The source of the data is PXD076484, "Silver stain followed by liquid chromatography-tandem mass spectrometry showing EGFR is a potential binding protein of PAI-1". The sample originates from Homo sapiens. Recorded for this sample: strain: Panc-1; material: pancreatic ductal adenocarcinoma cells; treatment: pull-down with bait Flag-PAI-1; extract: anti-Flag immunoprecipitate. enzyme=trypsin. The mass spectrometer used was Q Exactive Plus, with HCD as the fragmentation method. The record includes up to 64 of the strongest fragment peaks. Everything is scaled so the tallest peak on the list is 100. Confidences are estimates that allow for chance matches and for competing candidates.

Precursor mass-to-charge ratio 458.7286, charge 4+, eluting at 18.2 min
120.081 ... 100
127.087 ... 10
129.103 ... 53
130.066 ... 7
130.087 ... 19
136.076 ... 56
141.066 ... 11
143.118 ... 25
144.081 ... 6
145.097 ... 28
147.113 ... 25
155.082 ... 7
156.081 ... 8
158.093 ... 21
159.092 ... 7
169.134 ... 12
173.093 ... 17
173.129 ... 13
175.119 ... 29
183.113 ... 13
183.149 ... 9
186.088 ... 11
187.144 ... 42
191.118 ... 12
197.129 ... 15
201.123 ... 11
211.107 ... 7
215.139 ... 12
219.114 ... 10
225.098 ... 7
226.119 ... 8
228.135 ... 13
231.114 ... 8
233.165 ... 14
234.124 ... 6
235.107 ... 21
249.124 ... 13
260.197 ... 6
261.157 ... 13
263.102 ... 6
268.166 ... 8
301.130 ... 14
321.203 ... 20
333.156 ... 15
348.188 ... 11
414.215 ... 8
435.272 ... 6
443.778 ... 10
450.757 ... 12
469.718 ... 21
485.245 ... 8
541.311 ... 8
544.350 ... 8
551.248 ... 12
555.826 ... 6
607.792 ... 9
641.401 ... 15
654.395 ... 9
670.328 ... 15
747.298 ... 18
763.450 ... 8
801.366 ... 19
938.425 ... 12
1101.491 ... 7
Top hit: ATLNAFLYHMGQHSNK (confident, 99%)
PTMs: none; Chemical formula: C81H122N24O23S; Explained intensity: 47%; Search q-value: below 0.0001; Stretches of unproven order: A1-T2, L3-F6, G11-Q12
Annotation: {"imm(F)": 120.081, "y1-H2O": 129.103, "y1-NH3": 130.087, "imm(Y)": 136.076, "a2": 145.097, "y1": 147.113, "b2-H2O": 155.082, "b2": 173.093, "y4-H2O++": 234.124, "y2": 261.157, "b3-H2O": 268.166, "internal NAF": 333.156, "y3": 348.188, "internal LYH": 414.215, "y8++": 469.718, "y4": 485.245, "y9++": 551.248, "y10++": 607.792, "y6": 670.328, "y7": 801.366, "y8": 938.425, "y9": 1101.491}